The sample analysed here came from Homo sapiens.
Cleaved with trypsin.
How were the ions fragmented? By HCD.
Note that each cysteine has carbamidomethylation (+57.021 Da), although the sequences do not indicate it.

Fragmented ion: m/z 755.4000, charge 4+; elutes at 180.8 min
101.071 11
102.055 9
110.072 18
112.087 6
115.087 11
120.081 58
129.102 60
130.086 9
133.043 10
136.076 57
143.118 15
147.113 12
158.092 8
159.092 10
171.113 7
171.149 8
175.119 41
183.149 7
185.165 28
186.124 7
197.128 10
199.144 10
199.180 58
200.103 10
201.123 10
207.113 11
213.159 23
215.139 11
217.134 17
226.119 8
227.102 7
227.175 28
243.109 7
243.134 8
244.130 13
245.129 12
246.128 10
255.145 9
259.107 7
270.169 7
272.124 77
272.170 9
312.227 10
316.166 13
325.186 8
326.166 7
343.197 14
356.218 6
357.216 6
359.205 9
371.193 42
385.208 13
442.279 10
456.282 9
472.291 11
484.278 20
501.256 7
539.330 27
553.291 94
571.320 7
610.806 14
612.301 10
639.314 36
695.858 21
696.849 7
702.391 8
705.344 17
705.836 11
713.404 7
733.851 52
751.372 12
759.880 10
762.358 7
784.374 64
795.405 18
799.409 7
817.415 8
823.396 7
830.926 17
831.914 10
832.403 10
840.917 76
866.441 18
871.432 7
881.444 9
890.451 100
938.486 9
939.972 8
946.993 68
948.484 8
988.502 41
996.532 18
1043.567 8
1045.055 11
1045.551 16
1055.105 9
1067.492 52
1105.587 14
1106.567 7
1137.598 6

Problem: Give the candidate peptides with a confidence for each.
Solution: LLEFNQGKLPFAAAQIGN(deam)SFRNEISPR
Certainty: very likely, 95%

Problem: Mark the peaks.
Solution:
175.12	y1
272.17	y2
359.21	y3
472.29	y4
1105.59	y9
553.29	y9(2+)
610.81	y10(2+)
639.31	y11(2+)
695.86	y12(2+)
759.88	y13(2+)
795.41	y14(2+)
830.93	y15(2+)
866.44	y16(2+)
939.97	y17(2+)
988.50	y18(2+)
1045.06	y19(2+)
1137.60	y21(2+)
227.18	b2
356.22	b3
158.09	y1-NH3
255.15	y2-NH3
501.26	y8-NH3(2+)
751.37	y13-NH3(2+)
199.18	a2
316.17	internal PFA
101.07	imm. Q
102.06	imm. E
112.09	imm. R-NH3
120.08	imm. F
1045.55	y19(2+)+i